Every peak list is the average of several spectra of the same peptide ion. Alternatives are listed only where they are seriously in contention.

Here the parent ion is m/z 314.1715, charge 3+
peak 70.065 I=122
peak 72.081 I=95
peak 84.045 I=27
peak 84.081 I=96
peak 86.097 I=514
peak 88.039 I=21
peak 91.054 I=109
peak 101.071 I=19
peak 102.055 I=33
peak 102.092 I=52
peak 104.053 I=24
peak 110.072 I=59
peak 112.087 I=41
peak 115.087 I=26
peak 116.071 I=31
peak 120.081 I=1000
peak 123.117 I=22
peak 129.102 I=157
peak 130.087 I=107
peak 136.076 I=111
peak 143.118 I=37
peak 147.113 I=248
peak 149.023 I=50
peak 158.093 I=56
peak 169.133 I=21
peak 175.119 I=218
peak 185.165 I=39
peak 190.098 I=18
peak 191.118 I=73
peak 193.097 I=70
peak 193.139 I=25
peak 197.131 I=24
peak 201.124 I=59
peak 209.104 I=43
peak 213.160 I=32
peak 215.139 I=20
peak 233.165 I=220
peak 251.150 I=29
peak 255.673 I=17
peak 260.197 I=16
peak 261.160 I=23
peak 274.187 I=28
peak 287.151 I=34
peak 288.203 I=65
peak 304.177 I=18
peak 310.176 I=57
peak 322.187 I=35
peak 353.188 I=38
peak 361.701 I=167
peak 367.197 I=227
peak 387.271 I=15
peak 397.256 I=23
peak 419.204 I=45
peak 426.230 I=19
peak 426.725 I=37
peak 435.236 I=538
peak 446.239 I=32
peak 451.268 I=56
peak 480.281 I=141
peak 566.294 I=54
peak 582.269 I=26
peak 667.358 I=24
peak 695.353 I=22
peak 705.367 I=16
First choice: AFRDYLR, 0.99
Molecular formula: C43H65N13O11 | Monoisotopic mass: 939.4926 Da | Source protein: Ribonuclease E (rne, P21513) | Protein's organism: Escherichia coli | Order not fixed by the main ion series: none
Annotated peaks:
86.097,Imm-L/I
88.039,Imm-D
112.087,Imm-R-NH3
120.081,Imm-F
136.076,Imm-Y
158.093,y1-NH3
175.119,y1
191.118,a2
288.203,y2
304.177,int FR
353.188,y5-NH3++
361.701,y5++
419.204,int FRD
426.230,y6-H2O++
426.725,y6-NH3++
435.236,y6++
451.268,y3
566.294,y4
582.269,int FRDY
705.367,y5-NH3

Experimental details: Organism: Escherichia coli. Spectra were acquired by HCD fragmentation.